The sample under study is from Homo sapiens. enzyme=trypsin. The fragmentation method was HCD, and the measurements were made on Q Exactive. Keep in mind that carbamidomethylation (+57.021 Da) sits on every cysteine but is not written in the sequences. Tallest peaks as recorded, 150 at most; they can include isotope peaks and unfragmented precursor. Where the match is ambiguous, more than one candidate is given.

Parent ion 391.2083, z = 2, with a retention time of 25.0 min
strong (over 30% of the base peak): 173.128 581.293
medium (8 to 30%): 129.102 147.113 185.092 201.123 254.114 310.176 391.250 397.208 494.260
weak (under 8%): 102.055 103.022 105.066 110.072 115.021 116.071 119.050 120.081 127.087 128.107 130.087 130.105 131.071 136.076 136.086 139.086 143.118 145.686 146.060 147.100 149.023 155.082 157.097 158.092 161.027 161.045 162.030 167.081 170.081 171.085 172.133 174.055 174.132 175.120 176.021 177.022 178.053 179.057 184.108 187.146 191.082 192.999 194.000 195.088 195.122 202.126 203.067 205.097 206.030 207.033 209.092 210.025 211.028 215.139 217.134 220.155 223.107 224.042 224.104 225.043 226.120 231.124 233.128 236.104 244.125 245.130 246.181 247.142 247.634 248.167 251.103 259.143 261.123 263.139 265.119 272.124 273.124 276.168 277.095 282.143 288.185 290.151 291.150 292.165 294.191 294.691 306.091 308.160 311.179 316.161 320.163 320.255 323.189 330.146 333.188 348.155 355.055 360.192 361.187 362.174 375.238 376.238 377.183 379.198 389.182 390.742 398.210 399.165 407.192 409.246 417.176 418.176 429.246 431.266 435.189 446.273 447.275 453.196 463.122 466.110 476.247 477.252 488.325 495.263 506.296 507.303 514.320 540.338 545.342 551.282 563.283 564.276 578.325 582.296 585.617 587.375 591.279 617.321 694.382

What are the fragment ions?
147.113 = y1 +K | 310.176 = y2 +Y | 397.208 = y3 +S | 494.260 = y4 +P | 247.634 = y4^2 | 581.293 = y5 +S | 291.150 = y5^2 | 694.382 = y6 +I | 201.123 = b2 +SI | 129.102 = y1-18 | 130.087 = y1-17 | 292.165 = y2-18 | 379.198 = y3-18 | 476.247 = y4-18 | 563.283 = y5-18 | 282.143 = y5-18^2 | 173.128 = a2 | 157.097 = internal-SP-28 | 167.081 = internal-SP-18 | 185.092 = internal-SP | 223.107 = internal-SY-28 | 251.103 = internal-SY | 254.114 = internal-SPS-18 | 272.124 = internal-SPS | 330.146 = internal-PSY-18 | 348.155 = internal-PSY | 435.189 = internal-SPSY | 136.076 = immonium Y | 130.105 = y1-18 iso1 | 174.132 = a2 iso1 | 202.126 = b2 iso1 | 273.124 = internal-SPS iso1 | 311.179 = y2 iso1 | 398.210 = y3 iso1 | 477.252 = y4-18 iso1 | 495.263 = y4 iso1 | 582.296 = y5 iso1

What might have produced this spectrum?
- SISPSYK [almost certain, 99%]

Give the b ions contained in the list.
b2.

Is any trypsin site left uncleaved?
No site was missed.

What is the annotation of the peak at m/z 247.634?
The peak at m/z 247.634 is assigned to y4^2, which represents the last 4 residues (PSYK), charge 2+.

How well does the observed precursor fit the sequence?
Calc. m/z 391.2082, error +0.4 ppm.